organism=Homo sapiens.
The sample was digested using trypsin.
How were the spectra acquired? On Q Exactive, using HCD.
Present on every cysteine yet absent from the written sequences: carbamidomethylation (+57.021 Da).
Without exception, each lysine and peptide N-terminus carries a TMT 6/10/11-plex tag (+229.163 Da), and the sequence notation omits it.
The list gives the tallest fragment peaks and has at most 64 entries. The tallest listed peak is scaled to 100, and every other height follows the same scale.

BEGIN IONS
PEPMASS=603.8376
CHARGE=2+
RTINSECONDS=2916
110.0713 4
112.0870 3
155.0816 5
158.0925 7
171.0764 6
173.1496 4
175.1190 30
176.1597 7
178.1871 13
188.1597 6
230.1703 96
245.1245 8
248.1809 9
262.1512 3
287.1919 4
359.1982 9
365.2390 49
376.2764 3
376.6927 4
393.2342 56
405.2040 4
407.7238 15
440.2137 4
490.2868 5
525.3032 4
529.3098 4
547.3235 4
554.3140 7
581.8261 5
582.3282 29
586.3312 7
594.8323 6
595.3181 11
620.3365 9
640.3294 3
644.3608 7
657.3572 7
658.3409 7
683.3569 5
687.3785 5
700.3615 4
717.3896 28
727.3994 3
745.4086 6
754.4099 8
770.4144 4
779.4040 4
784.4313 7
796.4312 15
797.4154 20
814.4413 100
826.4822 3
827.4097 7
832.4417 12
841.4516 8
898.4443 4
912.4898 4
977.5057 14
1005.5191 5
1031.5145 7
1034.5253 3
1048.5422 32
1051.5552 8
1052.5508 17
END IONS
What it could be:
1) YPPGTSLSR: 0.99
PTMs: only the fixed ones
Calculated mass: 1205.6607 Da
Explained intensity: 63%
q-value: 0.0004
Protein's organism: Homo sapiens
Annotated peaks:
112.0870 immonium R-17
155.0816 internal PG
158.0925 y1-17
175.1190 y1
230.1703 whole tag
245.1245 y2-17
262.1512 y2
359.1982 y7(2+)
365.2390 a1
393.2342 b1
407.7238 y8(2+)
440.2137 internal PPGTS
490.2868 b2
594.8323 precursor-18(2+)
620.3365 y6
644.3608 b4
700.3615 y7-17
717.3896 y7
727.3994 b5-18
745.4086 b5
796.4312 y8-18
797.4154 y8-17
814.4413 y8
832.4417 b6